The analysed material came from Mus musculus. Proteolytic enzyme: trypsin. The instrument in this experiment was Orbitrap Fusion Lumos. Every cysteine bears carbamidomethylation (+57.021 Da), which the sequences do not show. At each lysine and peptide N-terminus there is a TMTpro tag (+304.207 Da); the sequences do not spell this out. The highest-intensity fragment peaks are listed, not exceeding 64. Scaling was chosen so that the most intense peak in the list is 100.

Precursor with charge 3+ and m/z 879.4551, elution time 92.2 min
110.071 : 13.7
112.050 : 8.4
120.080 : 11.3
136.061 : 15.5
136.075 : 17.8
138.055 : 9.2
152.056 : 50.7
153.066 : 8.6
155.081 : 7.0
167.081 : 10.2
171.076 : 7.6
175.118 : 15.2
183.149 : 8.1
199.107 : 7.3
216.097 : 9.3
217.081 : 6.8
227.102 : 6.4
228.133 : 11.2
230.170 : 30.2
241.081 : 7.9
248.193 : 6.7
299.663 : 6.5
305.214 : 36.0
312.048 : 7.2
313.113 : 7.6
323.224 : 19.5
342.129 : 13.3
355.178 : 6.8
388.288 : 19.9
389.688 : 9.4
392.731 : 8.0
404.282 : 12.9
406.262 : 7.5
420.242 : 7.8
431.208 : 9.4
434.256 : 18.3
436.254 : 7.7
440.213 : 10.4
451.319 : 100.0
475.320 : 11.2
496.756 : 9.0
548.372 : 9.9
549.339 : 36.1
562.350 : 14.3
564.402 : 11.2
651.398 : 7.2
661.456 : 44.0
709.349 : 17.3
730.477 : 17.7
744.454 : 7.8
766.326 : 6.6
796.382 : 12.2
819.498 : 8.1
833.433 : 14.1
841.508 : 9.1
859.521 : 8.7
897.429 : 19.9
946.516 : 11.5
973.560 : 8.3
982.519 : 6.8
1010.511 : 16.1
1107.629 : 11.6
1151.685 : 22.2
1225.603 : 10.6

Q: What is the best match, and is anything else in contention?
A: EM[Oxidation]QSTLSQLNLNES[Phospho]PIK
Posterior probability: 99%

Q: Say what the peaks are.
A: y1 = 451.319; y2 = 564.402; y3 = 661.456; b1 = 434.256; b3 = 709.349; b4 = 796.382; b5 = 897.429; b6 = 1010.511; b8 = 1225.603; y4-H3PO4 = 730.477; y5-H3PO4 = 859.521; y6-H3PO4 = 973.560; b5-CH4SO = 833.433; b6-CH4SO = 946.516; a1 = 406.262; a6 = 982.519; tag ion = 305.214

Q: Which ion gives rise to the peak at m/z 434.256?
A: The m/z 434.256 peak is b1, meaning the first residue (E), charge 1+.

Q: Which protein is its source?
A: BRCA1-A complex subunit RAP80 (Uimc1, Q5U5Q9), residues 676 to 692.

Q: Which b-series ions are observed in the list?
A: b1, b3, b4, b5, b6 and b8.